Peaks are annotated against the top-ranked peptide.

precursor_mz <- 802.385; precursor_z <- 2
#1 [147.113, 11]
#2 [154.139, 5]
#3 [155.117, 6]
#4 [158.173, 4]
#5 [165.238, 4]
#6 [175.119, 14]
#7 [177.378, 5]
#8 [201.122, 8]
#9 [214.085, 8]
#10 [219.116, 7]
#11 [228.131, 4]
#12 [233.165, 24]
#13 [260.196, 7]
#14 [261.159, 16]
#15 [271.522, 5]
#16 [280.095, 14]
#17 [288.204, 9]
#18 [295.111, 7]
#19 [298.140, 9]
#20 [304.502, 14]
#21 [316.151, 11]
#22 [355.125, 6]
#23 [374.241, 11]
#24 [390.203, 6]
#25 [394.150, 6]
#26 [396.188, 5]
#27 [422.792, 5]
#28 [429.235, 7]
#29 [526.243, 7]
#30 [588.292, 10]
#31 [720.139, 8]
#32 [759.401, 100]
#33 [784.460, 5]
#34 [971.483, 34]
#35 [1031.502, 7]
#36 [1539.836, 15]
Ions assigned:
175.119 → y1
288.204 → y2
759.401 → y7
971.483 → y9
261.159 → b2
390.203 → b3
233.165 → a2
Call: FLEENPDPSASEIR (0.90)
Mods: none; Molecular formula: C69H106N18O26; Calculated monoisotopic mass: 1602.7526 Da; Cleavages seen: 6 of 13; Protein: DNA-directed RNA polymerase I subunit RPA1 (POLR1A, O95602); Taxon: Homo sapiens; Measured neutral mass: 1602.755 Da; Order not shown by the fragments: F1-L2, E4-N5, P6-D7, P8-E12

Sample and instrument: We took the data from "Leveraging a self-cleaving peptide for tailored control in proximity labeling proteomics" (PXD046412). The sample under study is from Homo sapiens. Sample details: material: cells; extract: streptavidin pull-down of biotinylated proteins. Proteolytic enzyme: trypsin. Data acquired on Q Exactive HF. The software merged each recognised isotope cluster into one peak at charge 1.